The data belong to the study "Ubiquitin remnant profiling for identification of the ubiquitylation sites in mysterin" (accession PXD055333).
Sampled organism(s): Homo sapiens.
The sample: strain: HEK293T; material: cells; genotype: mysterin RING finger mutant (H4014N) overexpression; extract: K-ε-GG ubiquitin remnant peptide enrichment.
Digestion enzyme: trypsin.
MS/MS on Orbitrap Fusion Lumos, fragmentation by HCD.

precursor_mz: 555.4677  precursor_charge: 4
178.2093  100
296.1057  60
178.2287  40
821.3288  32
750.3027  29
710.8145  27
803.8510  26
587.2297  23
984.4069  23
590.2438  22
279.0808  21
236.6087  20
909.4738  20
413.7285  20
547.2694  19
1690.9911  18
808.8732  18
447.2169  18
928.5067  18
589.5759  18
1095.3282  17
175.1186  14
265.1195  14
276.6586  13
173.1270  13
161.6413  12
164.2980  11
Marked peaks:
  175.1186 y1
  236.6087 y3^2+
  587.2297 y4
  750.3027 y5
  821.3288 y6
  984.4069 y7
  710.8145 y10^2+
  803.8510 y12^2+
  589.5759 y13^3+
  296.1057 a2
Best candidate: C[Carbamidomethyl]YEC[Carbamidomethyl]GEK[GG]GHYAYDC[Carbamidomethyl]HR
Match confidence: 0.99
Not ruled out: none in contention
PTMs: carbamidomethylation on C1, carbamidomethylation on C4, a diglycine remnant of ubiquitin on K7 and carbamidomethylation on C14; Monoisotopic mass: 2217.8415 Da; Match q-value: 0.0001; Protein's organism: Homo sapiens